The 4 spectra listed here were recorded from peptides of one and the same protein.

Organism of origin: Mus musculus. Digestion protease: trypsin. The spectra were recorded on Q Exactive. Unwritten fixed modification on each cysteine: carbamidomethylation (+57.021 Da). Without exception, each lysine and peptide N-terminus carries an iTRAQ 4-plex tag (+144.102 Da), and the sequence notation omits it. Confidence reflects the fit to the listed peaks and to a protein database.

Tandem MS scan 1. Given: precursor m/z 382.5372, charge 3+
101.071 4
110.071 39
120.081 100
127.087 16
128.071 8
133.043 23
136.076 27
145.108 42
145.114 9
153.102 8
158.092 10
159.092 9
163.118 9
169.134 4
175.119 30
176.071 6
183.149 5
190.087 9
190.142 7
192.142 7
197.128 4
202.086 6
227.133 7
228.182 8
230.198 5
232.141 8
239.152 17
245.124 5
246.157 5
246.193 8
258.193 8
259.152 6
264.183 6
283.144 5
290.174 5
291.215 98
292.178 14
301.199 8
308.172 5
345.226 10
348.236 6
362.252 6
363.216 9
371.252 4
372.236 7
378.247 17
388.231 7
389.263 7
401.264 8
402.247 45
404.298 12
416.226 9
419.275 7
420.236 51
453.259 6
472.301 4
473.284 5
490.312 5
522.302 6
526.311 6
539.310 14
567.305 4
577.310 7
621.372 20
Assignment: FAGFCQK (secure)
Identified fragments:
101.071 4 imm(Q)
110.071 39 ?
120.081 100 imm(F)
127.087 16 ?
128.071 8 ?
133.043 23 imm(C(cam))
136.076 27 ?
145.108 42 tag ion
145.114 9 ?
153.102 8 ?
158.092 10 ?
159.092 9 ?
163.118 9 ?
169.134 4 ?
175.119 30 ?
176.071 6 ?
183.149 5 ?
190.087 9 ?
190.142 7 ?
192.142 7 ?
197.128 4 ?
202.086 6 ?
227.133 7 ?
228.182 8 ?
230.198 5 ?
232.141 8 ?
239.152 17 ?
245.124 5 ?
246.157 5 ?
246.193 8 ?
258.193 8 ?
259.152 6 ?
264.183 6 a1
283.144 5 ?
290.174 5 ?
291.215 98 y1
292.178 14 b1
301.199 8 ?
308.172 5 ?
345.226 10 ?
348.236 6 ?
362.252 6 ?
363.216 9 b2
371.252 4 ?
372.236 7 ?
378.247 17 ?
388.231 7 ?
389.263 7 ?
401.264 8 y2-H2O
402.247 45 y2-NH3
404.298 12 ?
416.226 9 ?
419.275 7 y2
420.236 51 b3
453.259 6 ?
472.301 4 ?
473.284 5 ?
490.312 5 ?
522.302 6 ?
526.311 6 ?
539.310 14 a4
567.305 4 b4
577.310 7 ?
621.372 20 ?

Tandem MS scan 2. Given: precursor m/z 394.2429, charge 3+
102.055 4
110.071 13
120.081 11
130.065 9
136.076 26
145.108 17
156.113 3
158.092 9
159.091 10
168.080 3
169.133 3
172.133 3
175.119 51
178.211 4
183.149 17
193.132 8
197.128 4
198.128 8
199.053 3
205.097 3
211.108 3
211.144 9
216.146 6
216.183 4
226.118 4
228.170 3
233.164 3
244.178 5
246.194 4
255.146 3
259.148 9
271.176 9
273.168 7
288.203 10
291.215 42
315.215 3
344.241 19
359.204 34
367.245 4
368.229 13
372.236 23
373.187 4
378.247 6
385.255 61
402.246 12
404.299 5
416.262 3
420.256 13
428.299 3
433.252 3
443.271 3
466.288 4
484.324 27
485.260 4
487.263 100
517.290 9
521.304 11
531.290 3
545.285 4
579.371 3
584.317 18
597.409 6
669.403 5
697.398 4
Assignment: AGVDPLVPLR (secure)
Identified fragments:
102.055 4 ?
110.071 13 ?
120.081 11 ?
130.065 9 ?
136.076 26 ?
145.108 17 tag ion
156.113 3 ?
158.092 9 y1-NH3
159.091 10 ?
168.080 3 ?
169.133 3 VP-CO internal
172.133 3 ?
175.119 51 y1
178.211 4 ?
183.149 17 PL-CO internal
193.132 8 y3^2+
197.128 4 VP internal
198.128 8 ?
199.053 3 ?
205.097 3 ?
211.108 3 ?
211.144 9 PL internal
216.146 6 b1
216.183 4 ?
226.118 4 ?
228.170 3 ?
233.164 3 ?
244.178 5 ?
246.194 4 ?
255.146 3 ?
259.148 9 ?
271.176 9 y2-NH3
273.168 7 b2
288.203 10 y2
291.215 42 ?
315.215 3 ?
344.241 19 a3
359.204 34 ?
367.245 4 y3-H2O
368.229 13 y3-NH3
372.236 23 b3
373.187 4 ?
378.247 6 ?
385.255 61 y3
402.246 12 ?
404.299 5 ?
416.262 3 ?
420.256 13 ?
428.299 3 ?
433.252 3 ?
443.271 3 ?
466.288 4 ?
484.324 27 y4
485.260 4 ?
487.263 100 b4
517.290 9 ?
521.304 11 ?
531.290 3 ?
545.285 4 ?
579.371 3 ?
584.317 18 b5
597.409 6 y5
669.403 5 a6
697.398 4 b6

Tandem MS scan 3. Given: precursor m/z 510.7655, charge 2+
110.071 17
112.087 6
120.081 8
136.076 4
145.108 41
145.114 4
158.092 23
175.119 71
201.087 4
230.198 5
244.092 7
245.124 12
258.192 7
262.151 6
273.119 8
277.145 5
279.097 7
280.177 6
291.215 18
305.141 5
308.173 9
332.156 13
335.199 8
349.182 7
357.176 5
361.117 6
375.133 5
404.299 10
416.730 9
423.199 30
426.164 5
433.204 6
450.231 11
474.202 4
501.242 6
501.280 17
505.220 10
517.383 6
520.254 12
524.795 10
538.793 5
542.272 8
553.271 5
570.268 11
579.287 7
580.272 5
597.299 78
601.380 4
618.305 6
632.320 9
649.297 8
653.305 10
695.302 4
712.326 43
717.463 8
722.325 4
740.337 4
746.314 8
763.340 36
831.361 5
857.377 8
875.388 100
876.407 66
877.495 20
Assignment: INEMVDR (secure)
Identified fragments:
110.071 17 ?
112.087 6 imm(R-NH3)
120.081 8 ?
136.076 4 ?
145.108 41 tag ion
145.114 4 ?
158.092 23 y1-NH3
175.119 71 y1
201.087 4 ?
230.198 5 a1
244.092 7 ?
245.124 12 ?
258.192 7 b1
262.151 6 ?
273.119 8 y2-NH3
277.145 5 ?
279.097 7 ?
280.177 6 ?
291.215 18 ?
305.141 5 ?
308.173 9 ?
332.156 13 ?
335.199 8 ?
349.182 7 ?
357.176 5 ?
361.117 6 ?
375.133 5 NEM internal
404.299 10 ?
416.730 9 ?
423.199 30 ?
426.164 5 ?
433.204 6 ?
450.231 11 ?
474.202 4 NEMV internal
501.242 6 ?
501.280 17 b3
505.220 10 ?
517.383 6 ?
520.254 12 y4
524.795 10 ?
538.793 5 ?
542.272 8 ?
553.271 5 ?
570.268 11 ?
579.287 7 ?
580.272 5 ?
597.299 78 ?
601.380 4 ?
618.305 6 ?
632.320 9 b4
649.297 8 y5
653.305 10 ?
695.302 4 ?
712.326 43 ?
717.463 8 ?
722.325 4 ?
740.337 4 ?
746.314 8 y6-NH3
763.340 36 y6
831.361 5 ?
857.377 8 ?
875.388 100 ?
876.407 66 ?
877.495 20 ?

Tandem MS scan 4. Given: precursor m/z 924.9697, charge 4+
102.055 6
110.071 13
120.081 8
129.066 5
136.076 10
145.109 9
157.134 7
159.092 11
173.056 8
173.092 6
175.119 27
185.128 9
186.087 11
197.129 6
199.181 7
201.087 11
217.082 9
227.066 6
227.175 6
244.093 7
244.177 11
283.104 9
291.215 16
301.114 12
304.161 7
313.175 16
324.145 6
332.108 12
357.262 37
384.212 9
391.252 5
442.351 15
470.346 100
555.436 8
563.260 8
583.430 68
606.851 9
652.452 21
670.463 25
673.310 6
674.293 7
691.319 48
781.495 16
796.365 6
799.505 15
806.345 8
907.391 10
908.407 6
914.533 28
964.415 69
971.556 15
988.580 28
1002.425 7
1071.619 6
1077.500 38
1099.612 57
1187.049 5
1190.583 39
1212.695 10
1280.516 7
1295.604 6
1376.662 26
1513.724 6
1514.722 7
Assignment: VLLLSEDGQILAEADGLSTNHWLIGTDQCVER (secure)
Identified fragments:
102.055 6 imm(E)
110.071 13 imm(H)
120.081 8 ?
129.066 5 ?
136.076 10 ?
145.109 9 tag ion
157.134 7 LA-CO internal
159.092 11 imm(W)
173.056 8 DG internal
173.092 6 AE-CO internal
175.119 27 y1
185.128 9 LA internal
186.087 11 GQ internal
197.129 6 ?
199.181 7 LL-CO internal
201.087 11 AE internal
217.082 9 SE internal
227.066 6 ?
227.175 6 LL internal
244.093 7 DQ internal
244.177 11 b1
283.104 9 ?
291.215 16 ?
301.114 12 DGQ internal
304.161 7 y2
313.175 16 ?
324.145 6 HW internal
332.108 12 SED internal
357.262 37 b2
384.212 9 ?
391.252 5 ?
442.351 15 a3
470.346 100 b3
555.436 8 a4
563.260 8 y4
583.430 68 b4
606.851 9 ?
652.452 21 b5-H2O
670.463 25 b5
673.310 6 y5-H2O
674.293 7 y5-NH3
691.319 48 y5
781.495 16 b6-H2O
796.365 6 ?
799.505 15 b6
806.345 8 y6
907.391 10 y7
908.407 6 ?
914.533 28 b7
964.415 69 y8
971.556 15 b8
988.580 28 ?
1002.425 7 ?
1071.619 6 a9
1077.500 38 y9
1099.612 57 b9
1187.049 5 ?
1190.583 39 y10
1212.695 10 b10
1280.516 7 ?
1295.604 6 ?
1376.662 26 y11
1513.724 6 y12
1514.722 7 y12 isotope

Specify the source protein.
N-acetyl-D-glucosamine kinase (Nagk, Q9QZ08).

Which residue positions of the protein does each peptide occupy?
VLLLSEDGQILAEADGLSTNHWLIGTDQCVER (17-48), INEMVDR (49-55), AGVDPLVPLR (60-69), FAGFCQK (213-219).

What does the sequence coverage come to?
The protein has 343 residues and they cover 56 of them (16%).